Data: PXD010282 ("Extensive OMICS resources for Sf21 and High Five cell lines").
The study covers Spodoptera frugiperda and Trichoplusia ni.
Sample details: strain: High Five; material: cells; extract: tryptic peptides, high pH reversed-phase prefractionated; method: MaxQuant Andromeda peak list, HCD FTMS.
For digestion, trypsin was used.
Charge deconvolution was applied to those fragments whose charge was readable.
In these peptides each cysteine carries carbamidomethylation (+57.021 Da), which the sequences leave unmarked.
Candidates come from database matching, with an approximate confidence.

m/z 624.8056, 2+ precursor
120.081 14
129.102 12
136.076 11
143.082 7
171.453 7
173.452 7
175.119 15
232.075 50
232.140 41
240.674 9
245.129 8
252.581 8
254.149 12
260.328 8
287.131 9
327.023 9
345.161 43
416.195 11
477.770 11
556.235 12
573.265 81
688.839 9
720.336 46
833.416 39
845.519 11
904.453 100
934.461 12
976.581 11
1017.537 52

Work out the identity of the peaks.
904.453,y8+
573.265,y5+
1017.537,y9+
232.075,b2+
720.336,y6+
345.161,b3+
232.140,y2+
833.416,y7+
175.119,y1+
120.081,Imm-F
556.235,y5-NH3+
416.195,b4+
287.131,y5++
245.129,internal FP

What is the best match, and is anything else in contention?
ACIALFPEDGR
Probability correct: 99%

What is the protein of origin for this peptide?
Uncharacterized protein LOC113496502 (LOC113496502, A0A7E5VT69, Trichoplusia ni), residues 1593 to 1603.

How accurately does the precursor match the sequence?
Compared with the calculated m/z (624.8057), the error amounts to -0.2 ppm.

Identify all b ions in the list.
b2, b3 and b4.

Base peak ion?
The ion at m/z 904.453 is y8+, corresponding to the last 8 residues (ALFPEDGR), charge 1+.